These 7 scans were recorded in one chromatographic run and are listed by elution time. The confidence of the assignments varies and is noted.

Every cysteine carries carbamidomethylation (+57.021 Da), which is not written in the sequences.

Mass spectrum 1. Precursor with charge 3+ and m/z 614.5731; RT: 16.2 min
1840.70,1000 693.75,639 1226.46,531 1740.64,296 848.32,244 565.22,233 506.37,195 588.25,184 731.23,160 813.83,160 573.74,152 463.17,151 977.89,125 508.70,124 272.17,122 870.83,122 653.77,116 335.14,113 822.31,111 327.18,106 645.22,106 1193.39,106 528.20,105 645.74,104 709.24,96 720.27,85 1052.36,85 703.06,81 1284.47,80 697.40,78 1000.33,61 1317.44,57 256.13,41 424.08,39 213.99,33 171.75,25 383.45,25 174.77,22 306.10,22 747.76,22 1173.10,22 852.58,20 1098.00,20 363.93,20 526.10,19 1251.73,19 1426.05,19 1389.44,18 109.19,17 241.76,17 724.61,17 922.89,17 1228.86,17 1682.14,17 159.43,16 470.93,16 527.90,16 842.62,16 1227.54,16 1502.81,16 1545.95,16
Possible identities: {"TPGAEPPTY(ph)ECSHCR": "98%"}
Share of listed intensity explained: 26%
Taxon: Homo sapiens
Labelled peaks:
1840.70,1000(unknown) 693.75,639(y10++) 1226.46,531(unknown) 1740.64,296(y14) 848.32,244(y6) 565.22,233(unknown) 506.37,195(unknown) 588.25,184(unknown) 731.23,160(unknown) 813.83,160(unknown) 573.74,152(unknown) 463.17,151(unknown) 977.89,125(unknown) 508.70,124(unknown) 272.17,122(unknown) 870.83,122(y14++) 653.77,116(unknown) 335.14,113(y2) 822.31,111(y13++) 327.18,106(unknown) 645.22,106(y9++) 1193.39,106(unknown) 528.20,105(unknown) 645.74,104(unknown) 709.24,96(unknown) 720.27,85(unknown) 1052.36,85(unknown) 703.06,81(unknown) 1284.47,80(unknown) 697.40,78(unknown) 1000.33,61(unknown) 1317.44,57(unknown) 256.13,41(b3) 424.08,39(unknown) 213.99,33(unknown) 171.75,25(unknown) 383.45,25(unknown) 174.77,22(unknown) 306.10,22(unknown) 747.76,22(unknown) 1173.10,22(unknown) 852.58,20(unknown) 1098.00,20(unknown) 363.93,20(unknown) 526.10,19(unknown) 1251.73,19(unknown) 1426.05,19(unknown) 1389.44,18(unknown) 109.19,17(unknown) 241.76,17(unknown) 724.61,17(unknown) 922.89,17(unknown) 1228.86,17(unknown) 1682.14,17(unknown) 159.43,16(unknown) 470.93,16(unknown) 527.90,16(unknown) 842.62,16(unknown) 1227.54,16(unknown) 1502.81,16(unknown) 1545.95,16(unknown)

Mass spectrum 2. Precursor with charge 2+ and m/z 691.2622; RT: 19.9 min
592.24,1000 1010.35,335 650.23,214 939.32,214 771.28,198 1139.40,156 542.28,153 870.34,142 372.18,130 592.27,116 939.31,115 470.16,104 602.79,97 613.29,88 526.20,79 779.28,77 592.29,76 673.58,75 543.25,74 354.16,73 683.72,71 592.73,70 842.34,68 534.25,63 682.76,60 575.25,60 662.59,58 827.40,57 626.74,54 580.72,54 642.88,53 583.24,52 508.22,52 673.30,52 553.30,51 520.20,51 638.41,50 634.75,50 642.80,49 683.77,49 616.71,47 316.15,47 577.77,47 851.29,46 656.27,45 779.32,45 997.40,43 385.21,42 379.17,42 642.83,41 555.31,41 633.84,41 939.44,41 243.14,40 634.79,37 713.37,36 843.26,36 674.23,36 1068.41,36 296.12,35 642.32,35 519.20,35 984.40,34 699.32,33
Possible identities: {"IEEACEMY(ph)TR": "99%"}
Share of listed intensity explained: 24%
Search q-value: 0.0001
Taxon: Homo sapiens
Labelled peaks:
592.24,1000(unknown) 1010.35,335(y7) 650.23,214(y4) 939.32,214(unknown) 771.28,198(unknown) 1139.40,156(y8) 542.28,153(unknown) 870.34,142(unknown) 372.18,130(b3) 592.27,116(unknown) 939.31,115(y6) 470.16,104(y6++) 602.79,97(unknown) 613.29,88(unknown) 526.20,79(unknown) 779.28,77(y5) 592.29,76(unknown) 673.58,75(unknown) 543.25,74(unknown) 354.16,73(b3-H2O) 683.72,71(unknown) 592.73,70(unknown) 842.34,68(unknown) 534.25,63(unknown) 682.76,60(p-NH3++) 575.25,60(unknown) 662.59,58(unknown) 827.40,57(unknown) 626.74,54(unknown) 580.72,54(unknown) 642.88,53(unknown) 583.24,52(unknown) 508.22,52(unknown) 673.30,52(unknown) 553.30,51(unknown) 520.20,51(unknown) 638.41,50(unknown) 634.75,50(unknown) 642.80,49(unknown) 683.77,49(unknown) 616.71,47(unknown) 316.15,47(unknown) 577.77,47(unknown) 851.29,46(unknown) 656.27,45(unknown) 779.32,45(unknown) 997.40,43(unknown) 385.21,42(unknown) 379.17,42(unknown) 642.83,41(unknown) 555.31,41(unknown) 633.84,41(unknown) 939.44,41(unknown) 243.14,40(b2) 634.79,37(unknown) 713.37,36(unknown) 843.26,36(unknown) 674.23,36(unknown) 1068.41,36(unknown) 296.12,35(unknown) 642.32,35(unknown) 519.20,35(y3) 984.40,34(unknown) 699.32,33(unknown)

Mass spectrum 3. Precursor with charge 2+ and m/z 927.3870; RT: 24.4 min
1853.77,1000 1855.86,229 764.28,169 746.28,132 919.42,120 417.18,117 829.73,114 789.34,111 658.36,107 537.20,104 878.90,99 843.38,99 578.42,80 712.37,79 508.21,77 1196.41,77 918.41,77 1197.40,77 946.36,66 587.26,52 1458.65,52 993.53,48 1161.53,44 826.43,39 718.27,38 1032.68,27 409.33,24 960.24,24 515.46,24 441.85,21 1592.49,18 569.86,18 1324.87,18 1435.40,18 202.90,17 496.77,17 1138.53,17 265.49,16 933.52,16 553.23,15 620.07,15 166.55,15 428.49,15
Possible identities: {"M(ox)ETEADAPS(ph)PAPSLGER": "90%"}
Share of listed intensity explained: 15%
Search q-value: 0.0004
Taxon: Homo sapiens
Labelled peaks:
1853.77,1000(unknown) 1855.86,229(unknown) 764.28,169(b7) 746.28,132(unknown) 919.42,120(unknown) 417.18,117(unknown) 829.73,114(unknown) 789.34,111(y15++) 658.36,107(y6) 537.20,104(unknown) 878.90,99(unknown) 843.38,99(unknown) 578.42,80(unknown) 712.37,79(unknown) 508.21,77(unknown) 1196.41,77(b11) 918.41,77(unknown) 1197.40,77(unknown) 946.36,66(unknown) 587.26,52(unknown) 1458.65,52(unknown) 993.53,48(unknown) 1161.53,44(y11) 826.43,39(y8) 718.27,38(unknown) 1032.68,27(unknown) 409.33,24(unknown) 960.24,24(unknown) 515.46,24(unknown) 441.85,21(unknown) 1592.49,18(unknown) 569.86,18(unknown) 1324.87,18(unknown) 1435.40,18(unknown) 202.90,17(unknown) 496.77,17(unknown) 1138.53,17(unknown) 265.49,16(unknown) 933.52,16(unknown) 553.23,15(unknown) 620.07,15(unknown) 166.55,15(unknown) 428.49,15(unknown)

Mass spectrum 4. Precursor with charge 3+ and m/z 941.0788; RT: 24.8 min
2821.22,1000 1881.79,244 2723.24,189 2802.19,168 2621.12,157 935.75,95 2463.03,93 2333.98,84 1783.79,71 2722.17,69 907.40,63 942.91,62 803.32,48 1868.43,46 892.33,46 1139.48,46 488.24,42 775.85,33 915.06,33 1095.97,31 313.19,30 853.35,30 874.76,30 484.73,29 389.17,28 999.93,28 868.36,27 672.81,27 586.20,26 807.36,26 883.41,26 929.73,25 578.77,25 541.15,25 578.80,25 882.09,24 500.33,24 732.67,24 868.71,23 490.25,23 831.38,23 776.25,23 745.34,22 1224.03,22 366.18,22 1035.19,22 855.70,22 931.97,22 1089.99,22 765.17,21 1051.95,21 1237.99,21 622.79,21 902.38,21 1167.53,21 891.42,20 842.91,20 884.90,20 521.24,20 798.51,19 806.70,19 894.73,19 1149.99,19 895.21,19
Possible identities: {"VTGTEGSSSTLVDY(ph)TSTSSTGGS(ph)PVRK": "70%", "VTGTEGSSSTLVDY(ph)TSTSS(ph)TGGSPVRK": "5%"}
Labelled peaks (top candidate):
2821.22,1000(p) 1881.79,244(unknown) 2723.24,189(unknown) 2802.19,168(unknown) 2621.12,157(y25) 935.75,95(unknown) 2463.03,93(y23) 2333.98,84(y22) 1783.79,71(unknown) 2722.17,69(y26) 907.40,63(b10) 942.91,62(unknown) 803.32,48(unknown) 1868.43,46(unknown) 892.33,46(unknown) 1139.48,46(unknown) 488.24,42(b5) 775.85,33(unknown) 915.06,33(unknown) 1095.97,31(unknown) 313.19,30(y6-H3PO4++) 853.35,30(unknown) 874.76,30(unknown) 484.73,29(y9++) 389.17,28(unknown) 999.93,28(y18-NH3++) 868.36,27(unknown) 672.81,27(y13++) 586.20,26(unknown) 807.36,26(unknown) 883.41,26(unknown) 929.73,25(unknown) 578.77,25(y11++) 541.15,25(unknown) 578.80,25(unknown) 882.09,24(unknown) 500.33,24(unknown) 732.67,24(unknown) 868.71,23(unknown) 490.25,23(unknown) 831.38,23(unknown) 776.25,23(unknown) 745.34,22(y14-H3PO4++) 1224.03,22(unknown) 366.18,22(unknown) 1035.19,22(unknown) 855.70,22(unknown) 931.97,22(unknown) 1089.99,22(y21-H3PO4++) 765.17,21(unknown) 1051.95,21(y19++) 1237.99,21(unknown) 622.79,21(unknown) 902.38,21(unknown) 1167.53,21(unknown) 891.42,20(unknown) 842.91,20(unknown) 884.90,20(unknown) 521.24,20(unknown) 798.51,19(unknown) 806.70,19(unknown) 894.73,19(unknown) 1149.99,19(unknown) 895.21,19(unknown)

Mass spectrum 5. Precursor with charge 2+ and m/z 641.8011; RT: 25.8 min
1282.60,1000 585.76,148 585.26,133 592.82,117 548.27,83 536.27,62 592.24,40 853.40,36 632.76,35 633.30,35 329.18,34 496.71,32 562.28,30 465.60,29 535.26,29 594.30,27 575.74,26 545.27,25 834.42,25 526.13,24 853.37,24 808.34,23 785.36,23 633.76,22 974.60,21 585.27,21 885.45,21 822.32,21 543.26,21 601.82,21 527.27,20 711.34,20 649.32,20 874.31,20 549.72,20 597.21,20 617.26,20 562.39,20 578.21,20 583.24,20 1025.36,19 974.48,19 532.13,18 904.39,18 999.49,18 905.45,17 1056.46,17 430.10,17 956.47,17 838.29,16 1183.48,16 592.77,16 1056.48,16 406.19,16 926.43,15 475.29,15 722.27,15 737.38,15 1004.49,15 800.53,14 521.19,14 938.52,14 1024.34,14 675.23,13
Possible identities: {"LPS(ph)AEETLSQK": "90%"}
Share of listed intensity explained: 20%
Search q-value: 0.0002
Taxon: Homo sapiens
Labelled peaks:
1282.60,1000(unknown) 585.76,148(y10++ isotope) 585.26,133(y10++) 592.82,117(p-H3PO4++) 548.27,83(unknown) 536.27,62(y10-H3PO4++) 592.24,40(unknown) 853.40,36(unknown) 632.76,35(unknown) 633.30,35(unknown) 329.18,34(unknown) 496.71,32(unknown) 562.28,30(unknown) 465.60,29(unknown) 535.26,29(unknown) 594.30,27(unknown) 575.74,26(unknown) 545.27,25(unknown) 834.42,25(y7) 526.13,24(unknown) 853.37,24(unknown) 808.34,23(unknown) 785.36,23(unknown) 633.76,22(unknown) 974.60,21(unknown) 585.27,21(unknown) 885.45,21(unknown) 822.32,21(unknown) 543.26,21(unknown) 601.82,21(unknown) 527.27,20(unknown) 711.34,20(unknown) 649.32,20(unknown) 874.31,20(unknown) 549.72,20(unknown) 597.21,20(unknown) 617.26,20(unknown) 562.39,20(unknown) 578.21,20(b5) 583.24,20(unknown) 1025.36,19(unknown) 974.48,19(y9-H3PO4) 532.13,18(unknown) 904.39,18(unknown) 999.49,18(unknown) 905.45,17(y8) 1056.46,17(unknown) 430.10,17(unknown) 956.47,17(unknown) 838.29,16(unknown) 1183.48,16(unknown) 592.77,16(unknown) 1056.48,16(unknown) 406.19,16(unknown) 926.43,15(unknown) 475.29,15(y4) 722.27,15(unknown) 737.38,15(unknown) 1004.49,15(unknown) 800.53,14(unknown) 521.19,14(unknown) 938.52,14(unknown) 1024.34,14(unknown) 675.23,13(unknown)

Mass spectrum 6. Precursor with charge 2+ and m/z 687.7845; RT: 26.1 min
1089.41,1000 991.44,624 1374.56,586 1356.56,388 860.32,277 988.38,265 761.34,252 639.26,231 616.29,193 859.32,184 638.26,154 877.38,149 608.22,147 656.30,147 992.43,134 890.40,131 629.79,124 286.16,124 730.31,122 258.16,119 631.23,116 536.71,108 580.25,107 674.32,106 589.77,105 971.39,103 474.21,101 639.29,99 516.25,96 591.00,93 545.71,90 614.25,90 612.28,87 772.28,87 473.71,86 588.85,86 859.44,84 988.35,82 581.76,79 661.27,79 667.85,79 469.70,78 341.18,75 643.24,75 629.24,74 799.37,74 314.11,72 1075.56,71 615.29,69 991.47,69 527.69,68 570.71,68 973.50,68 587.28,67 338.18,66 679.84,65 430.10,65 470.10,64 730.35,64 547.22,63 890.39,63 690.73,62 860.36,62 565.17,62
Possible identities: {"VWTESSS(ph)DDLR": "80%", "VWTESS(ph)SDDLR": "15%"}
Taxon: Homo sapiens
Labelled peaks (top candidate):
1089.41,1000(y9) 991.44,624(y9-H3PO4) 1374.56,586(p) 1356.56,388(unknown) 860.32,277(unknown) 988.38,265(unknown) 761.34,252(y7-H3PO4) 639.26,231(unknown) 616.29,193(unknown) 859.32,184(y7) 638.26,154(y10++) 877.38,149(unknown) 608.22,147(unknown) 656.30,147(unknown) 992.43,134(unknown) 890.40,131(unknown) 629.79,124(unknown) 286.16,124(b2) 730.31,122(unknown) 258.16,119(a2) 631.23,116(unknown) 536.71,108(unknown) 580.25,107(unknown) 674.32,106(y6-H3PO4) 589.77,105(unknown) 971.39,103(unknown) 474.21,101(unknown) 639.29,99(unknown) 516.25,96(b4) 591.00,93(unknown) 545.71,90(unknown) 614.25,90(unknown) 612.28,87(unknown) 772.28,87(y6) 473.71,86(unknown) 588.85,86(unknown) 859.44,84(unknown) 988.35,82(y8) 581.76,79(unknown) 661.27,79(unknown) 667.85,79(unknown) 469.70,78(unknown) 341.18,75(unknown) 643.24,75(unknown) 629.24,74(y10-H2O++) 799.37,74(unknown) 314.11,72(unknown) 1075.56,71(unknown) 615.29,69(unknown) 991.47,69(unknown) 527.69,68(unknown) 570.71,68(unknown) 973.50,68(unknown) 587.28,67(y5-H3PO4) 338.18,66(unknown) 679.84,65(unknown) 430.10,65(unknown) 470.10,64(unknown) 730.35,64(unknown) 547.22,63(unknown) 890.39,63(y8-H3PO4) 690.73,62(unknown) 860.36,62(unknown) 565.17,62(unknown)

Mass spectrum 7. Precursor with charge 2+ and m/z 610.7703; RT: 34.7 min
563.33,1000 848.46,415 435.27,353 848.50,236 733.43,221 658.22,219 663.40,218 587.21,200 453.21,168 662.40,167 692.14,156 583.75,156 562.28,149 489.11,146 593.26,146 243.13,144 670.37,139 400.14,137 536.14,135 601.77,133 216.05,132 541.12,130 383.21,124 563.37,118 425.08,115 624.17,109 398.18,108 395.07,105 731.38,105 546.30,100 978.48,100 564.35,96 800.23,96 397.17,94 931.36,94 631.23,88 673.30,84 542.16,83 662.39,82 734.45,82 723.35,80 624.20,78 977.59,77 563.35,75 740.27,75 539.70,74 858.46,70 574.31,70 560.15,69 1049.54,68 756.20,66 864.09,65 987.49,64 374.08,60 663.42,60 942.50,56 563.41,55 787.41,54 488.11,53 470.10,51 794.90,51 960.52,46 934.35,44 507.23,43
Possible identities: {"Y(ph)EDAVQFIR": "99%"}
Share of listed intensity explained: 35%
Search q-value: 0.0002
Labelled peaks:
563.33,1000(y4) 848.46,415(y7) 435.27,353(y3) 848.50,236(unknown) 733.43,221(y6) 658.22,219(b5) 663.40,218(unknown) 587.21,200(unknown) 453.21,168(unknown) 662.40,167(y5) 692.14,156(unknown) 583.75,156(unknown) 562.28,149(unknown) 489.11,146(unknown) 593.26,146(unknown) 243.13,144(unknown) 670.37,139(unknown) 400.14,137(unknown) 536.14,135(unknown) 601.77,133(p-H2O++) 216.05,132(unknown) 541.12,130(b4-H2O) 383.21,124(unknown) 563.37,118(unknown) 425.08,115(unknown) 624.17,109(unknown) 398.18,108(unknown) 395.07,105(unknown) 731.38,105(unknown) 546.30,100(y4-NH3) 978.48,100(unknown) 564.35,96(unknown) 800.23,96(unknown) 397.17,94(unknown) 931.36,94(unknown) 631.23,88(unknown) 673.30,84(unknown) 542.16,83(unknown) 662.39,82(unknown) 734.45,82(unknown) 723.35,80(unknown) 624.20,78(unknown) 977.59,77(unknown) 563.35,75(unknown) 740.27,75(unknown) 539.70,74(unknown) 858.46,70(unknown) 574.31,70(unknown) 560.15,69(unknown) 1049.54,68(unknown) 756.20,66(unknown) 864.09,65(unknown) 987.49,64(unknown) 374.08,60(unknown) 663.42,60(unknown) 942.50,56(unknown) 563.41,55(unknown) 787.41,54(unknown) 488.11,53(b3) 470.10,51(b3-H2O) 794.90,51(unknown) 960.52,46(unknown) 934.35,44(unknown) 507.23,43(unknown)

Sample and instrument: The sample was taken from Homo sapiens. Recorded for this sample: strain: HEK293T; material: cell lysate; extract: TiO2 phosphopeptide enrichment. enzyme=trypsin.